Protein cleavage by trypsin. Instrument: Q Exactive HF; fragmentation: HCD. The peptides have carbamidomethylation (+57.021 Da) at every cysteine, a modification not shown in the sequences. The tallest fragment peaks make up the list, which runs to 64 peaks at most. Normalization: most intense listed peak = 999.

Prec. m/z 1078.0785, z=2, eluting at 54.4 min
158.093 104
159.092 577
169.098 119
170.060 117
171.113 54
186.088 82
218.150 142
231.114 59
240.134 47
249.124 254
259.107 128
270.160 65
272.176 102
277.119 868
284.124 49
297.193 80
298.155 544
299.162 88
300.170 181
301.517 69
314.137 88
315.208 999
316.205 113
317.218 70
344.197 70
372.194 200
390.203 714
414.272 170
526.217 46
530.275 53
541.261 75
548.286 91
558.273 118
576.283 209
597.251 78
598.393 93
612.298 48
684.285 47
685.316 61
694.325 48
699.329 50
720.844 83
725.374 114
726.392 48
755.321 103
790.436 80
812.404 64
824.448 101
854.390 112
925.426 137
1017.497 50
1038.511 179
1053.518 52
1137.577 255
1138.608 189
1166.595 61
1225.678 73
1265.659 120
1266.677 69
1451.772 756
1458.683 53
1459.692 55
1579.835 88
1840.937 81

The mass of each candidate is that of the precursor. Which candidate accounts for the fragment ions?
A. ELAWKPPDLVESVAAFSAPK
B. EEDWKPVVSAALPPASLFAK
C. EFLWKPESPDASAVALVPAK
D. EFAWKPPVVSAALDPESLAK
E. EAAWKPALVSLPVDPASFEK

C - EFLWKPESPDASAVALVPAK. Matched b and y ions by option: 3 for A, 1 for B, 14 for C, 2 for D and 0 for E.

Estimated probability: 0.99
Annotation: imm. W 159.09, PA internal 169.10, AV internal 171.11, y2 218.15, a2 249.12, b2-H2O 259.11, LW-CO internal 272.18, b2 277.12, PDA internal 284.12, y3-H2O 297.19, LW internal 300.17, PES internal 314.14, b3-H2O 372.19, b3 390.20, y4 414.27, PESPD internal 526.22, PDASAV internal 541.26, a4 548.29, b4-H2O 558.27, b4 576.28, PESPDA internal 597.25, y6 598.39, b12²⁺ 694.33, b13-H2O²⁺ 720.84, y15²⁺ 726.39, y16²⁺ 790.44, b8 1017.50, y13 1225.68, y15 1451.77, b13 1458.68, b13 iso1 1459.69, b17 1840.94